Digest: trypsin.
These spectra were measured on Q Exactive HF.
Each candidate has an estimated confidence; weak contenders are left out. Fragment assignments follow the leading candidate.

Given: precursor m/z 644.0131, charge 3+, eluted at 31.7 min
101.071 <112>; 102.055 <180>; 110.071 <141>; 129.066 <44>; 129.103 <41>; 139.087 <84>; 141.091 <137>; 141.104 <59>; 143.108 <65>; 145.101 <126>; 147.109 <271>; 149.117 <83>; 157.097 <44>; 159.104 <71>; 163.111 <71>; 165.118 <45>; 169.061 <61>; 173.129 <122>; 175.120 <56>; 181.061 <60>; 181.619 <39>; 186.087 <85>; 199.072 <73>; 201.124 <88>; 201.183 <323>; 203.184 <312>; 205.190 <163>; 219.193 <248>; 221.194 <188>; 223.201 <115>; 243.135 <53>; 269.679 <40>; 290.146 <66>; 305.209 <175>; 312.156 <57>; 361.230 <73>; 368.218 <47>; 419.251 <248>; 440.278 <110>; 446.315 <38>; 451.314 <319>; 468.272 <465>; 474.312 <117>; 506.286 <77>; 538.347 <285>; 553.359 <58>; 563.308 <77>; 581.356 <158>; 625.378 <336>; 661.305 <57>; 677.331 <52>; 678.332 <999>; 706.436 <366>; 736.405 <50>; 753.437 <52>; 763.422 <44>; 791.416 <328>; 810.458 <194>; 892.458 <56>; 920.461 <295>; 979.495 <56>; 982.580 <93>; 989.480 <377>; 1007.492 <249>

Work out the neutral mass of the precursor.
1929.017 Da, obtained as 3 × (m/z − 1.00728).

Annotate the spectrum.
451.314,y1 +K(+304.21)
538.347,y2 +S
269.679,y2++
625.378,y3 +S
753.437,y4 +Q
810.458,y5 +G
419.251,b1 +(+304.21)-N
506.286,b2 +S
563.308,b3 +G
678.332,b4 +D
791.416,b5 +L
920.461,b6 +E
1007.492,b7 +S
736.405,y4-NH3
368.218,y4-H2O++
661.305,b4-NH3
989.480,b7-H2O
763.422,a5
892.458,a6
979.495,a7
173.129,internal SL-CO
186.087,internal GQ
201.124,internal SL
243.135,internal LE
101.071,imm(Q)
102.055,imm(E)
305.209,tag ion

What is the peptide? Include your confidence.
(+304.21)-NSGDLESLGQSSK(+304.21) (confidence 99%)

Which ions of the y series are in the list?
y1, y2, y3, y4 and y5.

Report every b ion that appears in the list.
b1, b2, b3, b4, b5, b6 and b7.

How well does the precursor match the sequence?
The m/z should be 644.0161 in theory, so the error is -4.7 ppm.

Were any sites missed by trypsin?
It has none.